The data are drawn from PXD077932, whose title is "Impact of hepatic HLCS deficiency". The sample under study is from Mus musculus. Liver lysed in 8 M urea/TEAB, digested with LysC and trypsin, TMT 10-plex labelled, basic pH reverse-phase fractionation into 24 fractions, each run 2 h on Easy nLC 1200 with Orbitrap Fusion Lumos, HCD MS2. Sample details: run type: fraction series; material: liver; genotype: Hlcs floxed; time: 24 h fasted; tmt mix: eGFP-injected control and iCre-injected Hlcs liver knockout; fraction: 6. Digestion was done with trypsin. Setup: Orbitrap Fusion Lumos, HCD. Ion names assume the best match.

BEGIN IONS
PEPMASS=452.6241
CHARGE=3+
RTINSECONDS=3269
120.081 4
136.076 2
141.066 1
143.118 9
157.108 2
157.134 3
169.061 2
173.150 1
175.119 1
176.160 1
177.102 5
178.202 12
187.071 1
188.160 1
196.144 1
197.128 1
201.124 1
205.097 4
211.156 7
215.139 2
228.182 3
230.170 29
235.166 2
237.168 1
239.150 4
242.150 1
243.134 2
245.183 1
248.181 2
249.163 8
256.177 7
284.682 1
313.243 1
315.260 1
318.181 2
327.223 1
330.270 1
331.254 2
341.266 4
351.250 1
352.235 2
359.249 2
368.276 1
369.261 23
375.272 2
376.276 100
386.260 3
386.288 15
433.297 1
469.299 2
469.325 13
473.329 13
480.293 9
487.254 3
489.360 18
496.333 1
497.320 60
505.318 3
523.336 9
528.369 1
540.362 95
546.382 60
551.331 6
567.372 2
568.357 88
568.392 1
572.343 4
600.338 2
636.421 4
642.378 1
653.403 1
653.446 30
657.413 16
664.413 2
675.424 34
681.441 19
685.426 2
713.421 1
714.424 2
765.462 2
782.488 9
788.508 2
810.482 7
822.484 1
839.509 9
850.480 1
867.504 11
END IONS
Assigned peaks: 120.081 (b(2)-17^2), 169.061 (EG-18 internal), 187.071 (EG internal), 215.139 (LE-28 internal), 228.182 (a(2)), 230.170 (whole tag), 239.150 (b(2)-17), 242.150 (LQ internal), 243.134 (LE internal), 245.183 (y(2)^2), 249.163 (b(4)^2), 256.177 (b(2)), 284.682 (b(5)^2), 341.266 (a(3)), 351.250 (b(3)-18), 352.235 (b(3)-17), 359.249 (y(1)-17), 369.261 (b(3)), 376.276 (y(1)), 469.325 (a(4)), 480.293 (b(4)-17), 489.360 (y(2)), 497.320 (b(4)), 528.369 (y(3)-18), 540.362 (a(5)), 546.382 (y(3)), 551.331 (b(5)-17), 568.357 (b(5)), 653.446 (a(6)), 657.413 (y(4)-18), 664.413 (b(6)-17), 675.424 (y(4)), 681.441 (b(6)), 782.488 (a(7)), 788.508 (y(5)), 810.482 (b(7)), 839.509 (a(8)), 850.480 (b(8)-17), 867.504 (b(8))
ID: RVLQALEGLK[TMT6plex], very strong, 99%
PTMs: a TMT 6/10/11-plex tag on K10
Elemental formula: C58[13C]4H111N16[15N]O16
Calculated mass: 1354.8499 Da
Mass error: +0.4 ppm
Matched intensity: 83%
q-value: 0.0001
From protein: Small ribosomal subunit protein eS19 (Rps19, Q9CZX8)
Taxon: Mus musculus